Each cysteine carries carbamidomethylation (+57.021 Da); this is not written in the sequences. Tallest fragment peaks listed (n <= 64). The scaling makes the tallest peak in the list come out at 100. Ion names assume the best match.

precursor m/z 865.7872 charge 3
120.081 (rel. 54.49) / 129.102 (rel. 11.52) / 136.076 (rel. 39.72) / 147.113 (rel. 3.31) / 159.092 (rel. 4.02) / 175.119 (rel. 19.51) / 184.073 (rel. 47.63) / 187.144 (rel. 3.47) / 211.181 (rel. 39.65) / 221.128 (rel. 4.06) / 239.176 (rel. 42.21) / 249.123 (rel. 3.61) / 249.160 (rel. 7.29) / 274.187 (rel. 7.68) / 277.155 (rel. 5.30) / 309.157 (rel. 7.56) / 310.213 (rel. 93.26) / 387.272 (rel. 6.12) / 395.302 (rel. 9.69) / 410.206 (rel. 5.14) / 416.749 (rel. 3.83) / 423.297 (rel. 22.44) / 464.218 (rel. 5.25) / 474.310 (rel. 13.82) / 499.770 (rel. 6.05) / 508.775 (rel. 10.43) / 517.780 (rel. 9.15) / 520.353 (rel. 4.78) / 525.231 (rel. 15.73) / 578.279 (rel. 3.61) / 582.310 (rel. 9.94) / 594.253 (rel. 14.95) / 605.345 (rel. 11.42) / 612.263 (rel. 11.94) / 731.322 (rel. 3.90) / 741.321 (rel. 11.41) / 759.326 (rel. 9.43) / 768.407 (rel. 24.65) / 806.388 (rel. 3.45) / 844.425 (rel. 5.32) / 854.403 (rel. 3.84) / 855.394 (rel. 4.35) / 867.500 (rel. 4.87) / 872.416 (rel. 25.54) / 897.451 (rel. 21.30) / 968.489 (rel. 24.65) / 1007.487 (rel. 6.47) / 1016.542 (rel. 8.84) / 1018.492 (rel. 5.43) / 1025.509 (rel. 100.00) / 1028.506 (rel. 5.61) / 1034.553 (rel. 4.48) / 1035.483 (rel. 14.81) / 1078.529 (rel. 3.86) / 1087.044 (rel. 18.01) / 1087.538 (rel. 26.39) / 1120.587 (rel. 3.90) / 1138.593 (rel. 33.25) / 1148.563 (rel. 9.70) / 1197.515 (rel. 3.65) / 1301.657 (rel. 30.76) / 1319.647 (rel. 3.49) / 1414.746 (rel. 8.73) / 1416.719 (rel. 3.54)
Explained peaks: {"120.081": "imm(F)", "136.076": "imm(Y)", "175.119": "y1", "211.181": "a2", "239.176": "b2", "249.160": "internal LY-CO", "274.187": "y2", "277.155": "internal LY", "309.157": "internal PPN", "310.213": "b3", "387.272": "y3", "395.302": "a4", "410.206": "internal PPNT", "423.297": "b4", "520.353": "b5", "525.231": "internal PPNTD", "605.345": "y5", "612.263": "internal PPNTDS", "768.407": "y6", "897.451": "y7", "968.489": "y8", "1016.542": "b10-H2O", "1025.509": "y9", "1034.553": "b10", "1078.529": "y19-NH3²⁺", "1087.044": "y19²⁺", "1087.538": "y19²⁺ isotope", "1120.587": "y10-H2O", "1138.593": "y10", "1301.657": "y11", "1414.746": "y12"}
Proposed sequence: [Delta:H(2)C(2)]-LVALPPNTDSFLYLGAEYMSIVR [90%]
Monoisotopic mass: 2594.3454 Da | Error: -2.2 ppm | Intensity explained: 72% | Bonds covered: 16 of 22 | Precursor neutral mass: 2594.340 Da | Order not shown by the fragments: L1-V2, P6-S10, M19-S20

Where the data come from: Biological source: Dicentrarchus labrax. Proteolytic enzyme: trypsin. Spectra from Orbitrap Exploris 480.